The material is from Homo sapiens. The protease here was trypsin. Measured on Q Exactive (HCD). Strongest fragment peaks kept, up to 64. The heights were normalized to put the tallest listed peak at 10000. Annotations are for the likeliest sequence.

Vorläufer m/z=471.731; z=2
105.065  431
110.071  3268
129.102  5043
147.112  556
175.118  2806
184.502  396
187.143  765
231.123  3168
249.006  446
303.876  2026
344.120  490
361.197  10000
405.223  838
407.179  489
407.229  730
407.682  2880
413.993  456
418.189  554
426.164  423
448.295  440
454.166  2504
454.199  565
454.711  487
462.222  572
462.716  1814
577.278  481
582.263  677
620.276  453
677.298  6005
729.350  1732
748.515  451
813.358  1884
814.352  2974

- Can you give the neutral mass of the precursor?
  Mass (neutral) 941.447 Da, computed as (m/z − 1.00728) × 2.

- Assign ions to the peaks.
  {"H immonium": 110.071, "y1": 175.118, "y2": 361.197, "y7²⁺": 407.682, "b6": 582.263, "y5": 620.276, "y6": 677.298, "y7": 814.352}

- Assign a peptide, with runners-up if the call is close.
  - KHGSGDWR, probability 99%

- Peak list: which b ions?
  b6.

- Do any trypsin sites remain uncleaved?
  The number of missed sites is 1: after K1.

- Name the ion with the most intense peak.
  The peak at m/z 361.197 is assigned to y2, which represents the last 2 residues (WR), charge 1+.